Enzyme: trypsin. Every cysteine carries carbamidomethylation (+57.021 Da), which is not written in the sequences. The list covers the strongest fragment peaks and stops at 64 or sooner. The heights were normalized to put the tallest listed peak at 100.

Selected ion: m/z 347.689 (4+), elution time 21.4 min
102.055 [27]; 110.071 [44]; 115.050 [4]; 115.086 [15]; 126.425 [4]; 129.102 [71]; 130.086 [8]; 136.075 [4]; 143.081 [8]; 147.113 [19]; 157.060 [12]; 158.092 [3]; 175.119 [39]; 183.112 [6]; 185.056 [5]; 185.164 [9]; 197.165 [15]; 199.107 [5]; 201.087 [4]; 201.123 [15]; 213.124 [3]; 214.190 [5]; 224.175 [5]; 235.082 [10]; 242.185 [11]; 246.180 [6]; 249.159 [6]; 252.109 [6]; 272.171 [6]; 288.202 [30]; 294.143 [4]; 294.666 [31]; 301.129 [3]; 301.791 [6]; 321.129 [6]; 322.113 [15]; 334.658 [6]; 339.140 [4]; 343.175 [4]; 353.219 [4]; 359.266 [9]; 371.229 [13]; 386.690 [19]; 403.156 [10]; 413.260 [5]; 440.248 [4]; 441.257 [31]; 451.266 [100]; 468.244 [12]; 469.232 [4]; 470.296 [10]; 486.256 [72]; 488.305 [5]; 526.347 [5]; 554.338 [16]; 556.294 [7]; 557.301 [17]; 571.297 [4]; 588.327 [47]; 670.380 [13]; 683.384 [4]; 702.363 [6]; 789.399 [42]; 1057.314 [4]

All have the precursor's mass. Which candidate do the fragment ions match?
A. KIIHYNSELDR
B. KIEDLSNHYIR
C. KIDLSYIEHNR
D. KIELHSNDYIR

B, peptide KIEDLSNHYIR. Per candidate, the matched b and y ions number 2 for A, 10 for B, 3 for C and 6 for D.

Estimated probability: 0.99
Peak assignments:
y1 175.119
y2 288.202
y3 451.266
y4 588.327
y4^2 294.666
y5 702.363
y6 789.399
b2 242.185
b3 371.229
b4 486.256
y1-NH3 158.092
y4-NH3 571.297
y5-NH3^2 343.175
y6-NH3^2 386.690
b2-H2O 224.175
b3-H2O 353.219
b4-H2O 468.244
a2 214.190
internal LS-H2O 183.112
internal LS 201.123
internal NH 252.109
internal HY 301.129
internal SNH-H2O 321.129
internal SNH 339.140
immonium E 102.055
immonium H 110.071
immonium Y 136.075